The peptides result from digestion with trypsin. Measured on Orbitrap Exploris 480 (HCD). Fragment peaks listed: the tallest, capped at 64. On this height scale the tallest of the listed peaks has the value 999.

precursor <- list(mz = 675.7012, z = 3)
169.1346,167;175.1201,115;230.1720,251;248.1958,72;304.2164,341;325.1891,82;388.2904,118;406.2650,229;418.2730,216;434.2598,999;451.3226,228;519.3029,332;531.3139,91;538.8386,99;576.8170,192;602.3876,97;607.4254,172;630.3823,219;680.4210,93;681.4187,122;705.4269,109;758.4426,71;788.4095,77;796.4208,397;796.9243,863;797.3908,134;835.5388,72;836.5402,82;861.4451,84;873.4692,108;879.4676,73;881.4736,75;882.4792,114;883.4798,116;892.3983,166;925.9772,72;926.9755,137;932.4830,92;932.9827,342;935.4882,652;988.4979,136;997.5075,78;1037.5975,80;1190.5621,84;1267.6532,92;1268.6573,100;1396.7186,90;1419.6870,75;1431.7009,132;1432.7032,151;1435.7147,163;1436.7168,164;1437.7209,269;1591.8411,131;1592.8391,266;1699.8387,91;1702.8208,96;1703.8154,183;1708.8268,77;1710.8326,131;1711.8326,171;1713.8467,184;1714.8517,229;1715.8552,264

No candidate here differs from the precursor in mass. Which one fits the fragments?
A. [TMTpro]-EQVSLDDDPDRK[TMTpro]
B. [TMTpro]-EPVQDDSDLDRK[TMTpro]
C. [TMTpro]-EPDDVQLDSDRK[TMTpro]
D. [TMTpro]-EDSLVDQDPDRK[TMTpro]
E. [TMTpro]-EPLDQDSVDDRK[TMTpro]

(B)
Matched b and y fragment ions: 6 for A, 18 for B, 10 for C, 6 for D and 7 for E.

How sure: near certain, 99%
Fragment ions: 304.2164 y_2^2, 325.1891 internal PVQ, 406.2650 a_1, 418.2730 y_4^2, 434.2598 b_1, 451.3226 y_1, 519.3029 y_6^2, 531.3139 b_2, 576.8170 y_7^2, 602.3876 a_3, 607.4254 y_2, 630.3823 b_3, 705.4269 y_3-NH3, 758.4426 b_4, 796.4208 y_11^2, 835.5388 y_4, 873.4692 b_5, 988.4979 b_6, 1037.5975 y_6, 1190.5621 b_8, 1267.6532 y_8, 1268.6573 y_8+i, 1591.8411 y_11